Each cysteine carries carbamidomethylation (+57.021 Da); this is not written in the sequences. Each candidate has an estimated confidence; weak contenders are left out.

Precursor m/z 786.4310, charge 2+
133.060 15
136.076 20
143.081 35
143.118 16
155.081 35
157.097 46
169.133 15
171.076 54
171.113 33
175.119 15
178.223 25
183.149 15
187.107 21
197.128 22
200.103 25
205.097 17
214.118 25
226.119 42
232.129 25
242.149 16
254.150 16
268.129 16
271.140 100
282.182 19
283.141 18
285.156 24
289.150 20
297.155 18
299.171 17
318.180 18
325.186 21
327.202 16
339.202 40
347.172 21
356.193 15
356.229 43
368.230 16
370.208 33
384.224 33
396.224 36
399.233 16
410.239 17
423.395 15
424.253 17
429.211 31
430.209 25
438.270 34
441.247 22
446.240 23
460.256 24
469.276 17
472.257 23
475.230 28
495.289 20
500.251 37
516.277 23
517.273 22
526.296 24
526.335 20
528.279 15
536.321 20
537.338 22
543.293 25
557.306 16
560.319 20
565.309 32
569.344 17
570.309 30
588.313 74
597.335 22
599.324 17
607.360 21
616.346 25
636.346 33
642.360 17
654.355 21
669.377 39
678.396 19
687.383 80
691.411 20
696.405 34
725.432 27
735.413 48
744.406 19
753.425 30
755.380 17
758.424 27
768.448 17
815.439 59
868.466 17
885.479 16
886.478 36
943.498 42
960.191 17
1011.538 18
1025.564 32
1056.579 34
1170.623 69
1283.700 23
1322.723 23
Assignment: AAQFGLVGAAGLGGLGVGG
Assignment confidence: 99%
Runners-up: -
Error: +0.4 ppm
Cleavages seen: 14 of 18
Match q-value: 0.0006
Protein's organism: Homo sapiens
Neutral mass: 1570.847 Da
Specificity: one end was not made by the enzyme
Residues whose order the peaks leave open: F4-G5
Interpreted peaks:
b3: 271.14
b7: 687.38
b6: 588.31
b14: 1170.62
b9: 815.44
b11: 943.50
b7-H2O: 669.38
b10: 886.48
b2: 143.08
b12: 1056.58
b5: 475.23
int. GAA: 200.10
y3: 232.13
y3-H2O: 214.12
int. GLGG: 285.16
y7: 516.28
b15: 1283.70
b16-H2O: 1322.72
int. QFGL: 446.24
int. AQF: 347.17
a6: 560.32
y4: 289.15
b8: 744.41
int. FGL: 318.18
int. VGAA: 299.17
b10-H2O: 868.47
int. GLVG: 327.20
int. AGL: 242.15
y12: 885.48
y2: 133.06

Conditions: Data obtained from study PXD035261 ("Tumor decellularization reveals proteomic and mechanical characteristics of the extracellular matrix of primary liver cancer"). The material is from Homo sapiens. For digestion, trypsin was used. Which instrument and fragmentation? Orbitrap Fusion Lumos and HCD.